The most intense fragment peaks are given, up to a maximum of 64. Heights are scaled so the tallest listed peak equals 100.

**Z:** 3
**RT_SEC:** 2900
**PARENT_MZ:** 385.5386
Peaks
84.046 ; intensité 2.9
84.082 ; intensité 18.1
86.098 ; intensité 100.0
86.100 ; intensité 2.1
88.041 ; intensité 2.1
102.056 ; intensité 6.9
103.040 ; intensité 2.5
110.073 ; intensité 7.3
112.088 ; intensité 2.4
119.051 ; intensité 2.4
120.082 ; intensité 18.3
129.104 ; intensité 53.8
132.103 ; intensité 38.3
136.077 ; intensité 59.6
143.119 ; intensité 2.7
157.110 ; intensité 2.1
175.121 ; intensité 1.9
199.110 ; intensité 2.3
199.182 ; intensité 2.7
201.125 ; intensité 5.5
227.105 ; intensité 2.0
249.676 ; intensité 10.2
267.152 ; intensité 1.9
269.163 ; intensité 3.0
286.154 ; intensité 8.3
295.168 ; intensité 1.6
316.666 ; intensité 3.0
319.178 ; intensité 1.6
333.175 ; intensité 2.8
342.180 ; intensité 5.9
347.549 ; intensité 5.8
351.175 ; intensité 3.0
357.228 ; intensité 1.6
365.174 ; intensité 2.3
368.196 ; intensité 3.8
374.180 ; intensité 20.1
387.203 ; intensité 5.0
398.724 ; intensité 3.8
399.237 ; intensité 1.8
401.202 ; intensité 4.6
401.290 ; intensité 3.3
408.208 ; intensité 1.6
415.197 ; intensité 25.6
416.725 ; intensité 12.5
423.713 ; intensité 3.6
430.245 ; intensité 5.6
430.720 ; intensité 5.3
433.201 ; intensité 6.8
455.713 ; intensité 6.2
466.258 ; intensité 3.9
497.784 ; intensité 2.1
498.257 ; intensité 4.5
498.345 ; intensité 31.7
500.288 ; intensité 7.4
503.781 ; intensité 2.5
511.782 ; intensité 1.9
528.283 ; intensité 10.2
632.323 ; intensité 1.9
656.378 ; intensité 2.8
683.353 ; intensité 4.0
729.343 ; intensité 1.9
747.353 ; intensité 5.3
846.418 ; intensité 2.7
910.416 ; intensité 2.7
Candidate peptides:
  REKM[Oxidation]ADIYL (very strong)
PTMs: oxidation on M4 | Chemical formula: C50H83N13O16S | Calculated monoisotopic mass: 1153.5801 Da | Mass error: +12.0 ppm | Share of listed intensity explained: 49% | Cleavages seen: 5 of 8 | Protein match: Tetratricopeptide repeat protein 21B (TTC21B, Q7Z4L5) | Taxon: Homo sapiens | Residues the ladder does not order: R1-E2, K3-A5
Peak annotations: Imm-E-H2O 84.046, Imm-K-NH3 84.082, Imm-L/I 86.098, Imm-D 88.041, Imm-E 102.056, Imm-R-NH3 112.088, y1+ 132.103, Imm-Y 136.077, b2+ 286.154, y2+ 295.168, b5++ 316.666, b6-H2O++ 365.174, b6++ 374.180, b7++ 430.720, b5+ 632.323, b6-CH4SO+ 683.353, b6-H2O+ 729.343, b6+ 747.353
Likely also present: REEIKPIRL, charge 3, m/z 385.24; its peaks: y3+ 401.290, b3+ 415.197, y4+ 498.345, b4+ 528.283, b5+ 656.378

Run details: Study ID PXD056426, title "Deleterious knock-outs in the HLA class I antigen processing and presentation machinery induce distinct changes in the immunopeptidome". Source species: Homo sapiens. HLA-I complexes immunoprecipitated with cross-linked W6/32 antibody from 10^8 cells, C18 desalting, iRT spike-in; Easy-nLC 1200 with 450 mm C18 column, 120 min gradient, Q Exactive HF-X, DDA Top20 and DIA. Experimental condition: strain: HAP1; material: cultured cells; extract: HLA class I immunopeptides (W6/32 immunoprecipitation). These peptides were analyzed without prior protease digestion. The data were collected using HCD fragmentation.